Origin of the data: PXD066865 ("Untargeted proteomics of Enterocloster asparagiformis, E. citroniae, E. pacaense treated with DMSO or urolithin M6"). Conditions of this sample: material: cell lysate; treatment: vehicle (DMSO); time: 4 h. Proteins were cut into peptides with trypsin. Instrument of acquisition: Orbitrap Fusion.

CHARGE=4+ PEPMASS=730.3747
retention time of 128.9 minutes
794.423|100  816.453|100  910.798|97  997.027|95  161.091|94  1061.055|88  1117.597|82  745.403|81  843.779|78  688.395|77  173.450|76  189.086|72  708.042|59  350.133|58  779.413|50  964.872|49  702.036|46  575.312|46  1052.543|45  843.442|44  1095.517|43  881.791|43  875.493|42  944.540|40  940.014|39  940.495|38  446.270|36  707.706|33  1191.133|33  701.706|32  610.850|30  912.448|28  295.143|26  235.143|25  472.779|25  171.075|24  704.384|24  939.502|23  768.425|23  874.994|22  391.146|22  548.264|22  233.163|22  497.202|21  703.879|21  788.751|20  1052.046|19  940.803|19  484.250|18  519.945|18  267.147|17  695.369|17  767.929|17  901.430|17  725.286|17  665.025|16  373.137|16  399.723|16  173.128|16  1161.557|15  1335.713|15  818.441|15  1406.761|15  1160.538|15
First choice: TSSDFFLQDETLKADYLKQLEATVR
Posterior probability: 99%
Modified residues: none; Chemical formula: C130H204N32O44; Monoisotopic mass: 2917.4709 Da; Mass error: -0.4 ppm; Intensity explained: 73%; Residues whose order the peaks leave open: T1-S2, D9-E10, T11-L12, Y16-L17, A22-R25
What each peak is: y4 at 446.270; y5 +E at 575.312; y6 +L at 688.395; y7 +Q at 816.453; y8 +K at 944.540; y8(2+) at 472.779; y10(2+) +YL at 610.850; y11 +D at 1335.713; y12 +A at 1406.761; y12(2+) at 703.879; y13(2+) +K at 767.929; y15(2+) +TL at 874.994; y17(2+) +DE at 997.027; y17(3+) at 665.025; y18(2+) +Q at 1061.055; y18(3+) at 707.706; y19(2+) +L at 1117.597; y19(3+) at 745.403; y20(2+) +F at 1191.133; y20(3+) at 794.423; y21(3+) +F at 843.442; y22(3+) +D at 881.791; y23(3+) +S at 910.798; b2 +TS at 189.086; b4 +SD at 391.146; y7-H2O(2+) at 399.723; y12-NH3(2+) at 695.369; y18-H2O(2+) at 1052.046; y18-NH3(2+) at 1052.543; b2-H2O at 171.075; b4-H2O at 373.137; a2 at 161.091; int. FF-CO at 267.147; int. FF at 295.143; int. SDF at 350.133; int. SDFF at 497.202; y12(2+) M+1 at 704.384; y18(3+) M+1 at 708.042; y13(2+) M+1 at 768.425; y21(3+) M+1 at 843.779; y15(2+) M+1 at 875.493